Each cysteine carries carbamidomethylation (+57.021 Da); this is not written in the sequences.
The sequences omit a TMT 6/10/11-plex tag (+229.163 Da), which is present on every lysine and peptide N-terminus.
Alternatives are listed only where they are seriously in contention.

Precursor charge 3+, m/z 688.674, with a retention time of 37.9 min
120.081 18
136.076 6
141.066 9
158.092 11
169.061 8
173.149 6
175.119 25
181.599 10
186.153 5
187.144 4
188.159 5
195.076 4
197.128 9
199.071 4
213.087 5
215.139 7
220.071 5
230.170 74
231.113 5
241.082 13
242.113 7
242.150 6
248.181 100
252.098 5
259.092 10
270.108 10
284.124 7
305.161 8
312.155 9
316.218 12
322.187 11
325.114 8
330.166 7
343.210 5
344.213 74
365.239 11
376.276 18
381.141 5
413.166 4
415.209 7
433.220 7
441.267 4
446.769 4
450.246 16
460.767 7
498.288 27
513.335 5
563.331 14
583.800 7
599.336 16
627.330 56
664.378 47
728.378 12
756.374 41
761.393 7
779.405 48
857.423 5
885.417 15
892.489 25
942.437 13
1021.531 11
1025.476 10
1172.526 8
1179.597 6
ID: NPGEEEGTEIDTLQFR
Confidence: 99%
PTMs: only the fixed ones
Monoisotopic mass: 2063.0010 Da
Explained intensity: 72%
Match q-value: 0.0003
Order not shown by the fragments: none
Labelled peaks: 175.119 (y1 +R), 322.187 (y2 +F), 450.246 (y3 +Q), 563.331 (y4 +L), 664.378 (y5 +T), 779.405 (y6 +D), 892.489 (y7 +I), 1021.531 (y8 +E), 1179.597 (y10 +GT), 344.213 (b1 +N), 441.267 (b2 +P), 498.288 (b3 +G), 627.330 (b4 +E), 756.374 (b5 +E), 885.417 (b6 +E), 942.437 (b7 +G), 1172.526 (b9 +TE), 158.092 (y1-NH3), 305.161 (y2-NH3), 433.220 (y3-NH3), 761.393 (y6-H2O), 1025.476 (b8-H2O), 316.218 (a1), 599.336 (a4), 728.378 (a5), 857.423 (a6), 187.144 (int(TL-CO)), 197.128 (int(TL-H2O)), 215.139 (int(TL)), 241.082 (int(EE-H2O)), 242.150 (int(LQ)), 259.092 (int(EE)), 284.124 (int(PGE)), 312.155 (int(IDT-H2O)), 330.166 (int(IDT)), 413.166 (int(PGEE)), 120.081 (immonium F), 230.170 (tag ion)

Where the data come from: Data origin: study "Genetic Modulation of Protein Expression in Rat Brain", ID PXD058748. The biological material was derived from Rattus norvegicus. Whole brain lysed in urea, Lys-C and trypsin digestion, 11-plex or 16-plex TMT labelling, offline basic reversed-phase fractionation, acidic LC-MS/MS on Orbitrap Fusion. Recorded for this sample: material: whole brain. Digest: trypsin. Setup: Orbitrap Fusion, HCD.